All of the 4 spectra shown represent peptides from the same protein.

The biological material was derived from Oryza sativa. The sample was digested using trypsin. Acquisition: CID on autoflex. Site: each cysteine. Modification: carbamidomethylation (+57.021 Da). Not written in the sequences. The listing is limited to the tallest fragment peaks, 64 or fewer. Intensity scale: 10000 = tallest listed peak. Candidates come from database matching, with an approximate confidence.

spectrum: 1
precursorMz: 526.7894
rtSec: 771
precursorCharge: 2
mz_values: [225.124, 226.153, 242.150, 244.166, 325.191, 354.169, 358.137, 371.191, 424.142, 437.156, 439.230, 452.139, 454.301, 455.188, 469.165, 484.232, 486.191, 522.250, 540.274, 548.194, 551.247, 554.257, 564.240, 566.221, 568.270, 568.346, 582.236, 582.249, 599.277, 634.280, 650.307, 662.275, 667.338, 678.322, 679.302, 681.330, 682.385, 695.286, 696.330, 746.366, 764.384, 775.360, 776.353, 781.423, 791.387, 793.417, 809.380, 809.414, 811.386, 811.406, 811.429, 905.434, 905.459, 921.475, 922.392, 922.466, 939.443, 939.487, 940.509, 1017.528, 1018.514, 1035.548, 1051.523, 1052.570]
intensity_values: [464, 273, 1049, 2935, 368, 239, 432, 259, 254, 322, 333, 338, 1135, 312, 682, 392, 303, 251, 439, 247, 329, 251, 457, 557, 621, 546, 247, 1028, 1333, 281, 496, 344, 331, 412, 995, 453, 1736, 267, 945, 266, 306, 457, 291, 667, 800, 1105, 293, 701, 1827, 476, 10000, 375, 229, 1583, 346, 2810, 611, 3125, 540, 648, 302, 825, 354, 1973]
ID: LQENNPIPK
Confidence: 0.99
Next best: nothing close
Fragment matches: 244.166 -> y2 +PK | 454.301 -> y4 +PI | 568.346 -> y5 +N | 682.385 -> y6 +N | 811.429 -> y7 +E | 939.487 -> y8 +Q | 242.150 -> b2 +LQ | 371.191 -> b3 +E | 599.277 -> b5 +NN | 696.330 -> b6 +P | 809.414 -> b7 +I | 226.153 -> y2-H2O | 793.417 -> y7-H2O | 921.475 -> y8-H2O | 922.466 -> y8-NH3 | 225.124 -> b2-NH3 | 354.169 -> b3-NH3 | 582.249 -> b5-NH3 | 678.322 -> b6-H2O | 679.302 -> b6-NH3 | 781.423 -> a7 | 1052.570 -> precursor | 358.137 -> int. ENN | 439.230 -> int. NNPI | 455.188 -> int. ENNP | 486.191 -> int. QENN

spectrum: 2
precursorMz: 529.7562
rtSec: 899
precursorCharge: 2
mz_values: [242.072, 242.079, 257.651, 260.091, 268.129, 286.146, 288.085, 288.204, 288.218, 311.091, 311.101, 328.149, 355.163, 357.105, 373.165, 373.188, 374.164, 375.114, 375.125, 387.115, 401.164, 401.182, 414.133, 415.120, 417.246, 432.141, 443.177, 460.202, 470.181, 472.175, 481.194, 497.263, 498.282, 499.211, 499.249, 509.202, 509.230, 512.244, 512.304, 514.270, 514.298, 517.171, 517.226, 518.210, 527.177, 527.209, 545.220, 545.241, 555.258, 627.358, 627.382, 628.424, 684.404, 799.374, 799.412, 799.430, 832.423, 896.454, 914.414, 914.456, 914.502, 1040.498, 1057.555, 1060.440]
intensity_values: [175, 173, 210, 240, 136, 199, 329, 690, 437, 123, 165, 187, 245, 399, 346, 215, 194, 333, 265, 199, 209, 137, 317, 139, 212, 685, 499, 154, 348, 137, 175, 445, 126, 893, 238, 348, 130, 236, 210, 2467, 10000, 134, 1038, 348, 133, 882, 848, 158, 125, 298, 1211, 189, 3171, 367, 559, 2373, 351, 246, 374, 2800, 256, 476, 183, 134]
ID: GSDDGLPELR
Confidence: 0.99
Next best: nothing close
Fragment matches: 288.204 -> y2 +LR | 417.246 -> y3 +E | 514.298 -> y4 +P | 627.382 -> y5 +L | 684.404 -> y6 +G | 799.430 -> y7 +D | 914.456 -> y8 +D | 375.114 -> b4 | 432.141 -> b5 +G | 545.220 -> b6 +L | 896.454 -> y8-H2O | 242.079 -> b3-H2O | 357.105 -> b4-H2O | 527.209 -> b6-H2O | 517.226 -> a6 | 401.164 -> int. DDGL

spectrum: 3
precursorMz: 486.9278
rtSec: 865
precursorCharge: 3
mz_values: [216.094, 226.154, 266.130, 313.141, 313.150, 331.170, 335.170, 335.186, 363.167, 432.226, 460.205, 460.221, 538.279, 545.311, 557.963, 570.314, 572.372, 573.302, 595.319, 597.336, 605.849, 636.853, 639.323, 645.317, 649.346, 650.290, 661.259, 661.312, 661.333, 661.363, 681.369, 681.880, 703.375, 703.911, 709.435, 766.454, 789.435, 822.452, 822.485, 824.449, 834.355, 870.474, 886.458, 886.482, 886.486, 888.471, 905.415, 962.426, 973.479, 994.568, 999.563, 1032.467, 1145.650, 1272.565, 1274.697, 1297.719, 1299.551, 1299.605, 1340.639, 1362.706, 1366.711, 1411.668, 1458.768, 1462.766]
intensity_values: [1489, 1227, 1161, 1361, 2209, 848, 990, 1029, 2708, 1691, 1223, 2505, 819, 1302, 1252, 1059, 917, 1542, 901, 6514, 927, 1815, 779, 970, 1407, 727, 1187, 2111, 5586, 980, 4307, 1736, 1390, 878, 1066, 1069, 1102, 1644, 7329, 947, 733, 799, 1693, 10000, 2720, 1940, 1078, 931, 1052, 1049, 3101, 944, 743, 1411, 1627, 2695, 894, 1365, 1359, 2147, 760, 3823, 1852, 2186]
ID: PSGAFIPKPM[Oxidation]LER
Confidence: 0.99
Next best: nothing close
Fragment matches: 661.333 -> y5 | 331.170 -> y5(2+) | 789.435 -> y6 +K | 886.482 -> y7 +P | 999.563 -> y8 +I | 1274.697 -> y11 +GAF | 681.369 -> y12(2+) +S | 313.150 -> b4 | 460.221 -> b5 +F | 573.302 -> b6 +I | 597.336 -> y5-CH4SO | 822.485 -> y7-CH4SO | 1297.719 -> y12-CH4SO | 432.226 -> a5 | 545.311 -> a6 | 1458.768 -> precursor | 363.167 -> int. SGAF

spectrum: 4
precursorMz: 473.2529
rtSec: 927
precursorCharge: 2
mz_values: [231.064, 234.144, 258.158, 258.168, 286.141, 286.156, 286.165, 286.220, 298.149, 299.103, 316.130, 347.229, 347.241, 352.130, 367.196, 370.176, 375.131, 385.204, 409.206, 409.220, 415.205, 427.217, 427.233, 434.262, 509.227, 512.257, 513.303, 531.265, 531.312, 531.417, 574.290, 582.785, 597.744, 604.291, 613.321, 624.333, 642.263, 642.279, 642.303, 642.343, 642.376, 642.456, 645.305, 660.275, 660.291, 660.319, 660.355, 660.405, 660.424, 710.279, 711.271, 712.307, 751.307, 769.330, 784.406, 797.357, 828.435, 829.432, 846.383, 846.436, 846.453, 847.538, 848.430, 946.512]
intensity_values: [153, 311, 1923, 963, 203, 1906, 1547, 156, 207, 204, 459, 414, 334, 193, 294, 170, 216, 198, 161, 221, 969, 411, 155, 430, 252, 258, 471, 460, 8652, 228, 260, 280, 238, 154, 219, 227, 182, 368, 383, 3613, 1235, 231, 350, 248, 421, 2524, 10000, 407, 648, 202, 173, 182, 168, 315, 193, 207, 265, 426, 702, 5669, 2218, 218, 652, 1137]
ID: VWEPSISK
Confidence: 0.99
Next best: nothing close
Fragment matches: 234.144 -> y2 +SK | 347.229 -> y3 +I | 434.262 -> y4 +S | 531.312 -> y5 +P | 660.355 -> y6 +E | 846.436 -> y7 +W | 286.156 -> b2 +VW | 415.205 -> b3 +E | 512.257 -> b4 +P | 513.303 -> y5-H2O | 642.343 -> y6-H2O | 828.435 -> y7-H2O | 258.158 -> a2 | 316.130 -> int. WE | 427.217 -> int. EPSI

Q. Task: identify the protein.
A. Os01g0178000 protein (P0509B06.2-1, A2ZPW5).

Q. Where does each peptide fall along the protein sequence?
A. VWEPSISK (56-63), GSDDGLPELR (65-74), LQENNPIPK (159-167), PSGAFIPKPMLER (177-189).

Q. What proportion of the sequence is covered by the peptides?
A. Of 394 residues, they cover 40 (10%).